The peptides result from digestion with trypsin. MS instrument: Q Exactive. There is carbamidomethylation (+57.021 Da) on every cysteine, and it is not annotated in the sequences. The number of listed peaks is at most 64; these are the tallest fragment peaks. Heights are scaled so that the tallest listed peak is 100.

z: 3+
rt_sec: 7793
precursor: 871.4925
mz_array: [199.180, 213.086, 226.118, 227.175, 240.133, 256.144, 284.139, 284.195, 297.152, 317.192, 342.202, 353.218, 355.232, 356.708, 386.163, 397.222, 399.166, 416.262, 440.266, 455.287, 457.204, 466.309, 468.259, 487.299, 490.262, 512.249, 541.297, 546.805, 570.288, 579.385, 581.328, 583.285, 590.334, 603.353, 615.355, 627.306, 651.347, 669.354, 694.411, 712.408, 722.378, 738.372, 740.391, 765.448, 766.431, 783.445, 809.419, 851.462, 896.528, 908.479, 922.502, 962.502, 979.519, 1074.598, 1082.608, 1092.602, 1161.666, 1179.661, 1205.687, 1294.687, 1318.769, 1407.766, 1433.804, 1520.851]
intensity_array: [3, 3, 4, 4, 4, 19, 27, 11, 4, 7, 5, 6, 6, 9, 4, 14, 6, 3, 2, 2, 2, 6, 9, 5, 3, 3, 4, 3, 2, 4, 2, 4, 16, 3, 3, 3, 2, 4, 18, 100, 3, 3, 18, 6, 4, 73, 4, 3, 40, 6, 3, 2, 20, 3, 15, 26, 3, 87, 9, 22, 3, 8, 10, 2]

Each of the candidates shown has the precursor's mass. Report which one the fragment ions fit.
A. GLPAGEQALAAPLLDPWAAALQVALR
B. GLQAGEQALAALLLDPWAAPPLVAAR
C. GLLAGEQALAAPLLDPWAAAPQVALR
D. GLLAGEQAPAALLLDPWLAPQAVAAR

D fits best. Totals of matched b and y ions: 3 for A, 2 for B, 16 for C and 25 for D.

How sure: 0.99
Ions assigned:
- int(LL-CO), 199.180
- int(DP), 213.086
- int(PQ), 226.118
- int(LL), 227.175
- int(APA), 240.133
- int(PW-CO), 256.144
- int(PW), 284.139
- b3, 284.195
- int(QAP), 297.152
- y3, 317.192
- int(LLD), 342.202
- int(PAAL), 353.218
- b4, 355.232
- y7^2, 356.708
- int(AGEQ), 386.163
- int(PWL), 397.222
- int(DPW), 399.166
- y4, 416.262
- int(LLLD), 455.287
- int(PWLA), 468.259
- y5, 487.299
- int(LDPW), 512.249
- b6, 541.297
- int(PAALLL), 579.385
- y11^2, 590.334
- y6, 615.355
- b7-H2O, 651.347
- b7, 669.354
- y7, 712.408
- b8-H2O, 722.378
- b8, 740.391
- y8, 783.445
- y9, 896.528
- b10, 908.479
- b11, 979.519
- b12-H2O, 1074.598
- y10, 1082.608
- b12, 1092.602
- y11, 1179.661
- b13, 1205.687
- y12, 1294.687
- b14, 1318.769
- y13, 1407.766
- b15, 1433.804
- y14, 1520.851